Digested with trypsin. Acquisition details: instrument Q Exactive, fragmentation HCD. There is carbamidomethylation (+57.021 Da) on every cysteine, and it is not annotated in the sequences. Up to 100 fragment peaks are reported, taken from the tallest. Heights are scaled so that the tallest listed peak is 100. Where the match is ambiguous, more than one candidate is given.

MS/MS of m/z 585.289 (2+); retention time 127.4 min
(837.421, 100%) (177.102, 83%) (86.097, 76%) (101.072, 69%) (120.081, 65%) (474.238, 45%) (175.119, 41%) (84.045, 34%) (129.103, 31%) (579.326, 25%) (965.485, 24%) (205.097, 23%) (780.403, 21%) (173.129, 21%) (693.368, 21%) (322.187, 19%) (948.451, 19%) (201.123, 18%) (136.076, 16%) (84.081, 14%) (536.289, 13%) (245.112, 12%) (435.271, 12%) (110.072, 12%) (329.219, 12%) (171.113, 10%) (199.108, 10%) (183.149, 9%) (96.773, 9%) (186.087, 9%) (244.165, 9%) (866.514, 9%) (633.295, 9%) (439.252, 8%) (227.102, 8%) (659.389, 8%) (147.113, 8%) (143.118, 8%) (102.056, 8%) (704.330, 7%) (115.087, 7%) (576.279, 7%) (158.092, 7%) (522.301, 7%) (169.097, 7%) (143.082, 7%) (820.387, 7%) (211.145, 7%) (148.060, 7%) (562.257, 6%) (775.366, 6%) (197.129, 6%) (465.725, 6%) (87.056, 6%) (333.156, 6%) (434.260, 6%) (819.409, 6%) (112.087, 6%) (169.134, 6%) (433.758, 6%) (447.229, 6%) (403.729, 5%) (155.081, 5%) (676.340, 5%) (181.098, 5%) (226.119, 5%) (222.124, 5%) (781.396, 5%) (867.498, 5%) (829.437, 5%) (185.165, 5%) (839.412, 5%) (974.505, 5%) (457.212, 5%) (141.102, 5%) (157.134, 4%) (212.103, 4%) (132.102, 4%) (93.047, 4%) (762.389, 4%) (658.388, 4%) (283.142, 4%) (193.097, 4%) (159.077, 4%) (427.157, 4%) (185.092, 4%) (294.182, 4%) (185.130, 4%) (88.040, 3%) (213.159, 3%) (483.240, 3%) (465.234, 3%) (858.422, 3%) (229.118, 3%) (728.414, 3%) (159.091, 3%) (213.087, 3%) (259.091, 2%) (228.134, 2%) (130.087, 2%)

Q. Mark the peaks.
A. y1 +R = 175.119, y2 +F = 322.187, y3 +L = 435.271, y4 +S = 522.301, y5 +G = 579.326, y6 +N = 693.368, y7 +S = 780.403, y8 +G = 837.421, y9 +Q = 965.485, y9^2+ = 483.240, b2 +GF = 205.097, b3 +Q = 333.156, y1-NH3 = 158.092, y6-NH3 = 676.340, y7-H2O = 762.389, y8-H2O = 819.409, y9-NH3 = 948.451, y9-H2O^2+ = 474.238, a2 = 177.102, precursor-H2O^2+ = 576.279, int(SL-CO) = 173.129, int(QG) = 186.087, int(SL) = 201.123, Q-NH3 immonium = 84.045, L/I immonium = 86.097, N immonium = 87.056, Q immonium = 101.072, R-NH3 immonium = 112.087, F immonium = 120.081

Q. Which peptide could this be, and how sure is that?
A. GFQGSNGSLFR (secure)

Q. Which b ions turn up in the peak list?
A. b2 and b3.

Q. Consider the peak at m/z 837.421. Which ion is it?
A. That peak, m/z 837.421, is y8: the last 8 residues (GSNGSLFR), charge 1+.

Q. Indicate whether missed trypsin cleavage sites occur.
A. Zero missed sites.

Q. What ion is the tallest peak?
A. That peak, m/z 837.421, is y8: the last 8 residues (GSNGSLFR), charge 1+.